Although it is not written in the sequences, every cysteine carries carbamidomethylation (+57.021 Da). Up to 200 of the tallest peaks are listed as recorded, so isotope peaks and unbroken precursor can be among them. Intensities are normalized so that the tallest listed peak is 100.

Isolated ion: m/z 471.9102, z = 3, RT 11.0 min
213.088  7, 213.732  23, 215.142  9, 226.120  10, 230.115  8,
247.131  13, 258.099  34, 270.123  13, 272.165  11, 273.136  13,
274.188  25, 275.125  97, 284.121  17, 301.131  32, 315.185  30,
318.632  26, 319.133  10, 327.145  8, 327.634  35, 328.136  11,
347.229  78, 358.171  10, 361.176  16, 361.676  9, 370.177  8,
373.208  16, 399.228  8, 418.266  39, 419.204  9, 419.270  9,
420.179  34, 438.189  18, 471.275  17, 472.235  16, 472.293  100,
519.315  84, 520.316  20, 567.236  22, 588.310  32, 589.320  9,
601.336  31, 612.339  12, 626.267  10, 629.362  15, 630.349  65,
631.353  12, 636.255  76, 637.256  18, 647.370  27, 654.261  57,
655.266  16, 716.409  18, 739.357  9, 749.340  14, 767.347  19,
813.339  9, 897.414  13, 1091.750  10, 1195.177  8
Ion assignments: 230.115 (int. QT) | 247.131 (a2) | 273.136 (int. HY-CO) | 275.125 (b2) | 284.121 (b4^2+) | 301.131 (int. HY) | 315.185 (y5-H2O^2+) | 318.632 (b5-H2O^2+) | 319.133 (b5-H2O^2+ isotope) | 327.634 (b5^2+) | 328.136 (b5^2+ isotope) | 347.229 (y2) | 373.208 (int. TAK(+72.02)) | 418.266 (y3) | 419.270 (y3 isotope) | 420.179 (b3-H2O) | 438.189 (b3) | 519.315 (y4) | 520.316 (y4 isotope) | 567.236 (b4) | 626.267 (a5) | 629.362 (y5-H2O) | 630.349 (y5-NH3) | 631.353 (y5-NH3 isotope) | 636.255 (b5-H2O) | 637.256 (b5-H2O isotope) | 647.370 (y5) | 654.261 (b5) | 655.266 (b5 isotope) | 739.357 (a6) | 749.340 (b6-H2O) | 767.347 (b6)
Top hit: HHYESLQTAK(+72.02)K [0.75]; or HHYESLQTAKK(+72.02) [0.15]
The site of the modification is ambiguous.

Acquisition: Material from Homo sapiens was analysed. Experimental condition: strain: HepG2; material: cells; health: hepatoblastoma; genotype: SIRT1 knockout; extract: lysine lactylation peptide enrichment (pan anti-Kla). Protease used: trypsin. Mass spectrometer Q Exactive HF, fragmentation HCD.